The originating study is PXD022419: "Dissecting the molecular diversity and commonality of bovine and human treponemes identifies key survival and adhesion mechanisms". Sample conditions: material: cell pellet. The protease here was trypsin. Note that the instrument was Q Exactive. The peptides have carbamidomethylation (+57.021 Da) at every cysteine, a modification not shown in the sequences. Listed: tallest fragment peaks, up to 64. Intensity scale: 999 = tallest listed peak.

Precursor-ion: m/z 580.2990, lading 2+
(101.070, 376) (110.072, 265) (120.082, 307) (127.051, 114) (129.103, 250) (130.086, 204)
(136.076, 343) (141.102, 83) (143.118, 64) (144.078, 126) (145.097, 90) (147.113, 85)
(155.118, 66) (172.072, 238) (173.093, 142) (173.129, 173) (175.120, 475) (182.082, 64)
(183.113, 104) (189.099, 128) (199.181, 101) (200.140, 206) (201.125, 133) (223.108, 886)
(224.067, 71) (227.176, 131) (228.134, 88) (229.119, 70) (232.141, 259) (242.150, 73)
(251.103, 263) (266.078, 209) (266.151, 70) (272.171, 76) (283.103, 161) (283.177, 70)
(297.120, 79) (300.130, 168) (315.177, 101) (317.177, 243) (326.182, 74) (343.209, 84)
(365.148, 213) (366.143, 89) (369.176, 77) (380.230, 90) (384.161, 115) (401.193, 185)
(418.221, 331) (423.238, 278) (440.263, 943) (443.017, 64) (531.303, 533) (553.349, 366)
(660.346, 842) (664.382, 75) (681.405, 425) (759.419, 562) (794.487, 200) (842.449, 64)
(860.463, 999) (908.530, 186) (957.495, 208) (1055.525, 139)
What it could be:
  NGQTVELWGR - high, 99%
PTMs: none; Formula: C50H78N16O16; Mass error: +4.5 ppm; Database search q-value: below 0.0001; Measured neutral mass: 1158.583 Da
Interpreted peaks:
Q immonium 101.070
a2 144.078
b2 172.072
y1 175.120
y2 232.141
b3-NH3 283.103
b3 300.130
y3-NH3 401.193
y3 418.221
y4 531.303
y5 660.346
y6 759.419
y7-H2O 842.449
y7 860.463
Likely also present: SYNIQLPPAR (2+), giving b2 251.103, y3 343.209, b3 365.148, y4 440.263, y5 553.349, y6 681.405, y7 794.487, y8 908.530